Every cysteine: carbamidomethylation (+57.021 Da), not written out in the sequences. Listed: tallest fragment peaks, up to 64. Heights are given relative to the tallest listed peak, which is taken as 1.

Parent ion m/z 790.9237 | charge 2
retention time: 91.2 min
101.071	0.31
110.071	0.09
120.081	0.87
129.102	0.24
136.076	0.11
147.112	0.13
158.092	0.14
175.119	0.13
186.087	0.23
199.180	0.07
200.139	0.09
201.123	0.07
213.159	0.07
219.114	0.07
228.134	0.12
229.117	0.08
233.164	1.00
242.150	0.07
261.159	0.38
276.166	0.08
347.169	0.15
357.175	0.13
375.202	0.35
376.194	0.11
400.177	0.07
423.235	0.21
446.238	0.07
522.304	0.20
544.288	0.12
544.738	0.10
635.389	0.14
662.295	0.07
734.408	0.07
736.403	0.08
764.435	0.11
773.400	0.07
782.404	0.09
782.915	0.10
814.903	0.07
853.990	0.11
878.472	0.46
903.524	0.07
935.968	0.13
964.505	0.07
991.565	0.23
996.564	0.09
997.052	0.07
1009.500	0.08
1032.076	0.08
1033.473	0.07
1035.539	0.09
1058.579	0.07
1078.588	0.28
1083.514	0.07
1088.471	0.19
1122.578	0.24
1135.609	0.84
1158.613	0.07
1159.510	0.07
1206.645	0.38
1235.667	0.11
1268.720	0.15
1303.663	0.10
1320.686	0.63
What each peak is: 175.119 -> y1 | 276.166 -> y2 | 423.235 -> y3 | 522.304 -> y4 | 635.389 -> y5 | 764.435 -> y6 | 878.472 -> y7 | 1078.588 -> y9 | 1135.609 -> y10 | 1206.645 -> y11 | 1320.686 -> y12 | 261.159 -> b2 | 375.202 -> b3 | 446.238 -> b4 | 1158.613 -> b11 | 158.092 -> y1-17 | 1303.663 -> y12-17 | 233.164 -> a2 | 782.404 -> p-17^2 | 186.087 -> int NA | 200.139 -> int IN-28 | 201.123 -> int SI | 213.159 -> int IV | 228.134 -> int IN | 357.175 -> int INE | 120.081 -> immonium F
Candidates:
#1 FINAGSINEIVFTR (confidence 0.99)
Monoisotopic mass: 1579.8358 Da
Error: -1.9 ppm
Intensity explained: 64%
Bond coverage: 11 of 13
Observed mass: 1579.833 Da

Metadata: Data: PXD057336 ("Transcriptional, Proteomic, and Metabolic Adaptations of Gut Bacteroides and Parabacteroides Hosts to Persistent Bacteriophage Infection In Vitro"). The peptides result from digestion with trypsin. Setup: Orbitrap Exploris 480, HCD.